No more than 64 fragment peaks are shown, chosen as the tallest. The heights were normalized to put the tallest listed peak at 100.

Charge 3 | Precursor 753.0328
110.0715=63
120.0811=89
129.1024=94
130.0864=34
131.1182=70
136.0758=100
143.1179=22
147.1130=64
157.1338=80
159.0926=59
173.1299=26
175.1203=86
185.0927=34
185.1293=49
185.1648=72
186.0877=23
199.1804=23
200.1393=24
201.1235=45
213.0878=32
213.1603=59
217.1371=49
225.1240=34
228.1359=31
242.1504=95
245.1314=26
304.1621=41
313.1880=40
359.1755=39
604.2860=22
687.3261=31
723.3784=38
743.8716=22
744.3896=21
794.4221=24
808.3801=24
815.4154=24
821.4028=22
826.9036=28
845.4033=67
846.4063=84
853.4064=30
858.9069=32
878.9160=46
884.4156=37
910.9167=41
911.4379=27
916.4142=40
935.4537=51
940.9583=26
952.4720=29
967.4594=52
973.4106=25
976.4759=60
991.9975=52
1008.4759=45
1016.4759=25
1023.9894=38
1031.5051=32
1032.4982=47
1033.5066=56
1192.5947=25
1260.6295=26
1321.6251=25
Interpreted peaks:
| m/z | ion |
|---|---|
| 175.1203 | y1 +R |
| 604.2860 | y4 +WEN |
| 1016.4759 | y7 +HKM[Oxidation] |
| 808.3801 | y12²⁺ |
| 858.9069 | y13²⁺ +T |
| 916.4142 | y14²⁺ +D |
| 1008.4759 | y16²⁺ +AL |
| 242.1504 | b2 +LQ |
| 313.1880 | b3 +A |
| 687.3261 | y5-CH4SO |
| 815.4154 | y6-CH4SO |
| 952.4720 | y7-CH4SO |
| 826.9036 | y13-CH4SO²⁺ |
| 884.4156 | y14-CH4SO²⁺ |
| 976.4759 | y16-CH4SO²⁺ |
| 225.1240 | b2-NH3 |
| 911.4379 | b15-H2O²⁺ |
| 110.0715 | imm. H |
| 159.0926 | imm. W |
Best hit: LQALDTGWNELHKM[Oxidation]WENR
ID confidence: probable, 90%
Chemical formula: C99H149N29O30S
Cleavages seen: 8 of 17
Source protein: Spectrin beta chain, non-erythrocytic 1 (SPTBN1, Q01082)
Position in protein: 1144-1161
Species: Homo sapiens
Neutral mass: 2256.077 Da

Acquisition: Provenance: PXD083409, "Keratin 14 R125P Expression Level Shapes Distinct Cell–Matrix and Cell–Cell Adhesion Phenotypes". Biological source: Homo sapiens. The sample was digested using trypsin. Spectrometer: Q Exactive HF.